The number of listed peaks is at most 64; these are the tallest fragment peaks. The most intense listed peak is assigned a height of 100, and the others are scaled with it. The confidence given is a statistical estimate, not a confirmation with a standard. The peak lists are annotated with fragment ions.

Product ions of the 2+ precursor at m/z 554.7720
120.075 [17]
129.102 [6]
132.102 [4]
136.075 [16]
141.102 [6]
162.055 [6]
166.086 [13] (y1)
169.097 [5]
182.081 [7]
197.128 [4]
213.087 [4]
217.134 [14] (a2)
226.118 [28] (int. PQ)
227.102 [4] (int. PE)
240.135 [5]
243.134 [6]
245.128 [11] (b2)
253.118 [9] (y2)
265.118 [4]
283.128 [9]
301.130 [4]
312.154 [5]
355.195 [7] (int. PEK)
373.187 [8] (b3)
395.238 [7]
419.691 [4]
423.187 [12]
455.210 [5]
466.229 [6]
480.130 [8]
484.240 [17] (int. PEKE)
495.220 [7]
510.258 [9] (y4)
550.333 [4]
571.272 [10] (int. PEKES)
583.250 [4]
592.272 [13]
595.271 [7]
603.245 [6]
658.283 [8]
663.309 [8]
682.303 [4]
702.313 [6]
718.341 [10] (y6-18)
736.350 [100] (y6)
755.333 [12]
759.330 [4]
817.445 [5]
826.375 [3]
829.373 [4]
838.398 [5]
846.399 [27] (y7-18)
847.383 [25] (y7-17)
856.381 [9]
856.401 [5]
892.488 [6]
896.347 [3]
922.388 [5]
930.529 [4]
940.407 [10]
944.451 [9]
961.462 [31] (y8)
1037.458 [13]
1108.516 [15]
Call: FPQPEKESF - 99%
Modified residues: none
Molecular formula: C52H73N11O16
Calculated mass: 1107.5237 Da
Precursor mass error: +5.2 ppm
Matched intensity: 50%
Backbone bonds with an ion: 6 of 8
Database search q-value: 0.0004
Protein match: Separin (ESPL1, Q14674)
Location: 1687-1695
Neutral mass: 1107.529 Da
Order not shown by the fragments: P4-E5, K6-E7
Likely also present: APDELHYTY [z=2] - 169.097 (b2), 182.081 (y1), 283.128 (y2), 583.250 (y4), 663.309 (b6), 826.375 (b7), 940.407 (y7), 1037.458 (y8)

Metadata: Organism: Homo sapiens. Recorded for this sample: strain: C1R.B*35:01; material: B-lymphoblastoid cells; genotype: transfected with HLA-B*35:01; treatment: uninfected; extract: HLA class I peptides immunopurified with W6/32 antibody; fraction: pool 5. The peptides went into the measurement without being digested by a protease. Acquired on Q Exactive.